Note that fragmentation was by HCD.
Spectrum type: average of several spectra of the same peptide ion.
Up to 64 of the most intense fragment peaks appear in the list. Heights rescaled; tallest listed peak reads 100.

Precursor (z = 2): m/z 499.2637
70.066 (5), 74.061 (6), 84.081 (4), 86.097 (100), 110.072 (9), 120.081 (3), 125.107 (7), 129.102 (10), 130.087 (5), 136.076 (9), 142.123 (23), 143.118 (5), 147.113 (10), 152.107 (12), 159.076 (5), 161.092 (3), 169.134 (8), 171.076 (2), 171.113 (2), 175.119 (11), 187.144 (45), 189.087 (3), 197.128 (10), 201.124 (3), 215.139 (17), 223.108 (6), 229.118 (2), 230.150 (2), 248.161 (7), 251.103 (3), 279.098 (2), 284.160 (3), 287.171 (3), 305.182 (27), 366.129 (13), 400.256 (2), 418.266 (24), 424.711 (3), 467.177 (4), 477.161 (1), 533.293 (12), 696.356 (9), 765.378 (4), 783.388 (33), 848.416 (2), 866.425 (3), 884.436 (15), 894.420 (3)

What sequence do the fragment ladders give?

Precursor m/z = 499.2637, charge = 2+, neutral mass = 996.513 Da.

y series (read from the C-terminus; start 19.018, water plus a proton):
y1 147.113: +128.095 = K
y2 248.161: +101.048 = T
y3 305.182: +57.021 = G
y4 418.266: +113.084 = L/I
y5 533.293: +115.027 = D
y6 696.356: +163.063 = Y
y7 783.388: +87.032 = S
y8 884.436: +101.048 = T
From the last y ion to the intact peptide (MH+): 113.08 = L/I

The peptide matched here is LTSYDIGTK; its mass is calculated as 996.513 Da. These steps cannot tell L from I.

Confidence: very strong
Fragment annotation:
74.06 T immonium
84.08 K-17 immonium
86.10 L/I immonium
129.10 y1-18
130.09 y1-17
136.08 Y immonium
143.12 int IG-28
147.11 y1
159.08 int GT
161.09 int TS-28
171.08 int TS-18
171.11 int IG
187.14 a2
189.09 int TS
197.13 b2-18
201.12 y4-17^2
215.14 b2
223.11 int SY-28
229.12 int DI
230.15 y2-18
248.16 y2
251.10 int SY
279.10 int YD
284.16 b3-18
287.17 y3-18
305.18 y3
366.13 int SYD
400.26 y4-18
418.27 y4
467.18 int TSYD
533.29 y5
696.36 y6
765.38 y7-18
783.39 y7
866.43 y8-18
884.44 y8